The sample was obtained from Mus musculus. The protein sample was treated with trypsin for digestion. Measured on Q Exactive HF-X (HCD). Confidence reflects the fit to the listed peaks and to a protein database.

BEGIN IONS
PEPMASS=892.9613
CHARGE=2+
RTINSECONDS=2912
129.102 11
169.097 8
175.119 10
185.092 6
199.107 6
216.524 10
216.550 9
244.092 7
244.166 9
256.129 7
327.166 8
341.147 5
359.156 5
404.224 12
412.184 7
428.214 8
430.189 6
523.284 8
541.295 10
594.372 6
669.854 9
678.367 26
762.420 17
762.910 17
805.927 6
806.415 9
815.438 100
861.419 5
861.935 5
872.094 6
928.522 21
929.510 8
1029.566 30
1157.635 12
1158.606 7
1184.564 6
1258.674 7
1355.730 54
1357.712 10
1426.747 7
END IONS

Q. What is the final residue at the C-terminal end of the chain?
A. Arginine, symbol R.

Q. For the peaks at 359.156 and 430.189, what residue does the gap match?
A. The residue mass of alanine (A) is 71.037, which matches the gap of 71.033.

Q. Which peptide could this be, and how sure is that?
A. SSSPAPTQTLPNSITQR (99%)

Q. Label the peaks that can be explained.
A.
169.097 internal PA
175.119 y(1)
185.092 internal SP
199.107 internal PT
244.092 b(3)-H2O
256.129 internal SPA
327.166 internal PTQ
341.147 b(4)-H2O
359.156 b(4)
404.224 y(3)
412.184 b(5)-H2O
428.214 internal PTQT
430.189 b(5)
541.295 internal PTQTL
669.854 y(12)-NH3^2
678.367 y(12)^2
762.420 y(14)^2
805.927 y(15)^2
815.438 y(7)
928.522 y(8)
1029.566 y(9)
1157.635 y(10)
1258.674 y(11)
1355.730 y(12)
1426.747 y(13)

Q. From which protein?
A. Treacle protein (Tcof1, O08784), residues 1126 to 1142.